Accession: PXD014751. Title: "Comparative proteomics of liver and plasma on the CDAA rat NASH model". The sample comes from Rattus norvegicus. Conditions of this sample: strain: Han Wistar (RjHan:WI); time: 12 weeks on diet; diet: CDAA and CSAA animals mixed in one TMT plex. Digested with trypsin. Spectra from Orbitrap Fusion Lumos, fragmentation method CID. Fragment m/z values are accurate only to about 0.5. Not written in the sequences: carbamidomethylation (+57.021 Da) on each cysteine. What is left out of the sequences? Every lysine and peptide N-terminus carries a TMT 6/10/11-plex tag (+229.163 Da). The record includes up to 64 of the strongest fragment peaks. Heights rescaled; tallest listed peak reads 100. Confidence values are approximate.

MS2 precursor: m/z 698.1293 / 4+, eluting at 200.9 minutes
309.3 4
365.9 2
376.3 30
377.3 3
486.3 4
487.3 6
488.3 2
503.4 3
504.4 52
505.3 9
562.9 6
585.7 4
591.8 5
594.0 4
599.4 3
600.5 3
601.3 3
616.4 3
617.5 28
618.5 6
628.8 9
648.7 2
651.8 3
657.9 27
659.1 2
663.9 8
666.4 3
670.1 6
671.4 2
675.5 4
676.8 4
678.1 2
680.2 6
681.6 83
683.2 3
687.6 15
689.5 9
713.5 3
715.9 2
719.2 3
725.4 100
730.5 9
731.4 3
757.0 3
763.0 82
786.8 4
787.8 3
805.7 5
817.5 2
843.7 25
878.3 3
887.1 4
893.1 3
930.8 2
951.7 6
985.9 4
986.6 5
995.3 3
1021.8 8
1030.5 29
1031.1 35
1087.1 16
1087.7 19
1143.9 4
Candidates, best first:
* FVFTPHVEPECLSESAILQK	confident
Modifications: only the fixed ones | Mass error: +0.2 ppm | Explained intensity: 31% | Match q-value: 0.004 | Source protein: Fatty acid synthase (Fasn, P12785) | Species: Rattus norvegicus | Precursor neutral mass: 2788.488 Da
Annotated peaks:
- 376.3: y1
- 486.3: y2-H2O
- 504.4: y2
- 505.3: y2 isotope
- 599.4: y3-H2O
- 617.5: y3
- 618.5: y3 isotope
- 689.5: y10++ or y16+++
- 713.5: y4-NH3
- 730.5: y4
- 731.4: y4 isotope
- 843.7: b12++
- 887.1: b13++
- 951.7: b14++
- 1030.5: b16++
- 1087.1: b17++